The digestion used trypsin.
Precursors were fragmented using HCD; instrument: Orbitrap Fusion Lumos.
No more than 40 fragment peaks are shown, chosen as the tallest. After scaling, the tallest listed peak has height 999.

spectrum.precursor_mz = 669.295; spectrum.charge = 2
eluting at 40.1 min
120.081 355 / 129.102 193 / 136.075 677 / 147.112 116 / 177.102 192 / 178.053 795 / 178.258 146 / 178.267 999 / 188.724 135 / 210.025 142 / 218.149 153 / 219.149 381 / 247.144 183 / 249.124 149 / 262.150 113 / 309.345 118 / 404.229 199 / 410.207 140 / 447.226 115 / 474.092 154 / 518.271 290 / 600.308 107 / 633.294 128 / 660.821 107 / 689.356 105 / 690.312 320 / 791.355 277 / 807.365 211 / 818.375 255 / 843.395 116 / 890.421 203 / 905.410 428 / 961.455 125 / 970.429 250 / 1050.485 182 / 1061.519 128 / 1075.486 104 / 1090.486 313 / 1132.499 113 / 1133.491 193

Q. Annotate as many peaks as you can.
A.
imm F: 120.081
y1-H2O: 129.102
imm Y: 136.075
y1: 147.112
a2: 177.102
y2: 218.149
y7: 807.365
y8: 970.429
y9: 1133.491

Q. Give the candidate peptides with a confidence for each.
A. GFYYQQMSDAK (prob. 0.99)
Apparently also in the isolation window: EFVAVTGAEEER [z=2] - b4 447.226, y7 791.355, y8 890.421, y9 961.455